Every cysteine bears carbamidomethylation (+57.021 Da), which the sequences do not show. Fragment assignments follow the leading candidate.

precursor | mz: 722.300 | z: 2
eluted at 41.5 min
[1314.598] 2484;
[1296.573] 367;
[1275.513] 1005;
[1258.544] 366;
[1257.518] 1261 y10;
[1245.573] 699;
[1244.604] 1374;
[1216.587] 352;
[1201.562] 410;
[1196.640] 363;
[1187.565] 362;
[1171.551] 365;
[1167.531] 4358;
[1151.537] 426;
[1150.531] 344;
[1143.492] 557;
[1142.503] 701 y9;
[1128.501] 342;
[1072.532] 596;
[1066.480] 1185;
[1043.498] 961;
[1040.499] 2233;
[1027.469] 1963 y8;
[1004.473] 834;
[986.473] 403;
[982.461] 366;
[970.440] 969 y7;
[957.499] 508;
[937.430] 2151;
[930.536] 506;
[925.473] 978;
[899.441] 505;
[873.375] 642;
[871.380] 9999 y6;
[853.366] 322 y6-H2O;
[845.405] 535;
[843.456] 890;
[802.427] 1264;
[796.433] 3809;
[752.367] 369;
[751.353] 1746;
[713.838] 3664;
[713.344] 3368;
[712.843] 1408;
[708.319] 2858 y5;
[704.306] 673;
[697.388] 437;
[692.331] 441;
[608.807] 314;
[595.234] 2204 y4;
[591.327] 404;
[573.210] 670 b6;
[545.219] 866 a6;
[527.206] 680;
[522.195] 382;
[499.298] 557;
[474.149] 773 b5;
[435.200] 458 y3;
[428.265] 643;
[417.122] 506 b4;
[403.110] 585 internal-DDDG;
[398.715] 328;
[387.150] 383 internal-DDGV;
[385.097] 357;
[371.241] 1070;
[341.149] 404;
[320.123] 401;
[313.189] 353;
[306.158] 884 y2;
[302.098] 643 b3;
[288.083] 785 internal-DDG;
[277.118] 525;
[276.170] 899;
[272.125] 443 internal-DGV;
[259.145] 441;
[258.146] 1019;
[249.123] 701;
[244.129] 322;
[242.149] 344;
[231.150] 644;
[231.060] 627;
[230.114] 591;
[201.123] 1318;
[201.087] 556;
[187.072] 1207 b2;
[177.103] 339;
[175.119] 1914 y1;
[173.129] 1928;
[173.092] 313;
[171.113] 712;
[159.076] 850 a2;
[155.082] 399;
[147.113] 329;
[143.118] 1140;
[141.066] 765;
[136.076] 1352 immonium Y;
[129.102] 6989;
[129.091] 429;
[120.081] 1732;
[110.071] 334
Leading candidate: ADDDGVYLCEMR (0.99)
PTMs: only the fixed ones | Share of listed intensity explained: 31% | Backbone bonds with an ion: 10 of 11 | Protein match: Obscurin-like protein 1 (Obsl1, D3YYU8) | Protein positions: 404-415 | Taxon: Mus musculus

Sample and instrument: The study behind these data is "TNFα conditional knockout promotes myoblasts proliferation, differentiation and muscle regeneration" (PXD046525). Organism(s): Mus musculus. Conditions of this sample: material: primary myoblasts; genotype: floxed control (Tnf flox); time: 2 days differentiation; extract: cytoplasmic protein fraction. The sample was digested using trypsin. Which instrument and fragmentation? Orbitrap Exploris 480 and HCD.